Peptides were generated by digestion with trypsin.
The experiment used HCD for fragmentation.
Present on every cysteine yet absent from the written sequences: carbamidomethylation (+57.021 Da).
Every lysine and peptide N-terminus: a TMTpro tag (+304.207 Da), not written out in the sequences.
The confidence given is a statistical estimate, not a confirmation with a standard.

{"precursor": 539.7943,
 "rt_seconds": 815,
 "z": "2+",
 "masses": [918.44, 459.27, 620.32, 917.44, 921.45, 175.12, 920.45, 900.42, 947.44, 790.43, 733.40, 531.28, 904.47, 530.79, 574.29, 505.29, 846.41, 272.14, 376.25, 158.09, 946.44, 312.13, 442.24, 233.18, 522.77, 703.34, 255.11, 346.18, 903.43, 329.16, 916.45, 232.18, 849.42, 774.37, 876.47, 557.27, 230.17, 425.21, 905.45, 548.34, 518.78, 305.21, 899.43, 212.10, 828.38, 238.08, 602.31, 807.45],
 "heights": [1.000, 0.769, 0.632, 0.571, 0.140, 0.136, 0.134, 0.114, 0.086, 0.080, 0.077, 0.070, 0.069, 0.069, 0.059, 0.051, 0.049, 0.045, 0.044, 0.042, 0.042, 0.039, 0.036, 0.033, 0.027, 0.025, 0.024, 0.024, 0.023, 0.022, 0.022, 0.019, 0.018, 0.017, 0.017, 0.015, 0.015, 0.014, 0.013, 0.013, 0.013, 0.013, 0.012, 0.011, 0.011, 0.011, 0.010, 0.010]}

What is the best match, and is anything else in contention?
AEDLGNR [99%]

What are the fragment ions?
{"y1": 175.12, "y3": 346.18, "y4": 459.27, "y5": 574.29, "y6": 703.34, "b1": 376.25, "b2": 505.29, "b3": 620.32, "b4": 733.40, "b5": 790.43, "b6": 904.47, "y1-NH3": 158.09, "y2-NH3": 272.14, "y3-NH3": 329.16, "y4-NH3": 442.24, "y5-NH3": 557.27, "b3-H2O": 602.31, "a6": 876.47, "p-H2O++": 530.79, "p-NH3++": 531.28, "tag ion": 305.21}

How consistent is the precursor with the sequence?
theoretical_mz=539.7942; error=+0.1 ppm.